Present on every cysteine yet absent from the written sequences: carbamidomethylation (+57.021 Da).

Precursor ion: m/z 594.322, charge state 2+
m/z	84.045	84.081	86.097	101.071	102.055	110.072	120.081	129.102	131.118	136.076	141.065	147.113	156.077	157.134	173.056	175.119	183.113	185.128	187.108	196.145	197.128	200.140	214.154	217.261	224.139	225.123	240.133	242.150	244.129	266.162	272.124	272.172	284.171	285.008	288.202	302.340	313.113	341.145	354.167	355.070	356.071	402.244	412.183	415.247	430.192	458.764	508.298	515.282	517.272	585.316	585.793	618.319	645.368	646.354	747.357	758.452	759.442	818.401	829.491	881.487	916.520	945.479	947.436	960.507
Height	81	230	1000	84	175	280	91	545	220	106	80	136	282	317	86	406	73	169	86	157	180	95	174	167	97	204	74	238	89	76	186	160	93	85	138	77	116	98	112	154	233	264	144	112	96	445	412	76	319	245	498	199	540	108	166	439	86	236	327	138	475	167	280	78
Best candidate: GDVSALKDQVR (very high, 99%)
Modifications: none; Formula: C49H86N16O18; Calculated monoisotopic mass: 1186.6306 Da; Matched intensity: 50%; Backbone bonds with an ion: 8 of 10; Order not fixed by the main ion series: G1-D2, Q9-V10
Peak labels: 84.045 is imm(Q-NH3), 84.081 is imm(K-NH3), 86.097 is imm(L/I), 101.071 is imm(Q), 157.134 is int. AL-CO, 173.056 is b2, 175.119 is y1, 185.128 is int. AL, 187.108 is int. VS, 244.129 is a3, 272.124 is b3, 341.145 is b4-H2O, 402.244 is y3, 412.183 is b5-H2O, 415.247 is y7 2+, 430.192 is b5, 458.764 is y8 2+, 508.298 is y9 2+, 517.272 is y4, 585.316 is prec-H2O 2+, 645.368 is y5, 758.452 is y6, 829.491 is y7, 916.520 is y8

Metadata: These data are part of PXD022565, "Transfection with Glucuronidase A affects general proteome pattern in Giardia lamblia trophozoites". Organism: Giardia duodenalis assemblage B. The study tests how stable transfection with a plasmid expressing a foreign gene (E. coli glucuronidase A, GusA, with a puromycin resistance marker) changes the whole proteome of Giardia lamblia WBC6 trophozoites. Untransfected and GusA-transfected trophozoites were compared by label-free shotgun proteomics with three biological replicates each and three repeat injections. Proteins were cut into peptides with trypsin. Measured on Q Exactive HF (HCD).